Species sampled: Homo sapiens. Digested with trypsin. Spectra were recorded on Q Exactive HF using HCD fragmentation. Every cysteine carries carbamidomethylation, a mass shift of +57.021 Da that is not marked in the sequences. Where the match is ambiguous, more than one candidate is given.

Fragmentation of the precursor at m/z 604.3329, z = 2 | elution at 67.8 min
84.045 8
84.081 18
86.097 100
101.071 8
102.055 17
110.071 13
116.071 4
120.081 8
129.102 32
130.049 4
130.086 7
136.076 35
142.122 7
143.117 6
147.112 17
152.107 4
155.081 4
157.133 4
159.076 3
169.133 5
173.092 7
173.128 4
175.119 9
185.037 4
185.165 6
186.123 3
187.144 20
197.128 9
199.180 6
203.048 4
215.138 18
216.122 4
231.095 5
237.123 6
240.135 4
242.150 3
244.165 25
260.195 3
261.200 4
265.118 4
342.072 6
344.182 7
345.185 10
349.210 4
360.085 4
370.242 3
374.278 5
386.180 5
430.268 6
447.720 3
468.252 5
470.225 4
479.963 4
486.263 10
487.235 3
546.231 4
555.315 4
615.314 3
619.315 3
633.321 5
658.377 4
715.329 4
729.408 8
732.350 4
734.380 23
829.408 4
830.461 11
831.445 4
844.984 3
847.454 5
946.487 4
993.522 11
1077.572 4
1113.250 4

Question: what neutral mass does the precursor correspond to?
That works out to 1206.651 Da: (m/z − 1.00728) × 2.

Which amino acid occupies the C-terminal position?
Residue: lysine (K).

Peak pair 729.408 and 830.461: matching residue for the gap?
The gap amounts to 101.053; the matching residue is threonine (T) at residue mass 101.048.

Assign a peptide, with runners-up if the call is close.
LTYTAEVSVPK (almost certain)

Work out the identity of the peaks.
147.112: y1, 244.165: y2, 430.268: y4, 658.377: y6, 729.408: y7, 830.461: y8, 993.522: y9, 215.138: b2, 129.102: y1-H2O, 130.086: y1-NH3, 197.128: b2-H2O, 946.487: b9-H2O, 187.144: a2, 155.081: int. TA-H2O, 173.092: int. TA, 237.123: int. TY-CO, 265.118: int. TY, 84.045: Imm-E-H2O, 84.081: Imm-K-NH3, 86.097: Imm-L/I, 102.055: Imm-E, 136.076: Imm-Y

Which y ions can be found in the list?
y1, y2, y4, y6, y7, y8 and y9.

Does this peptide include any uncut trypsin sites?
None present.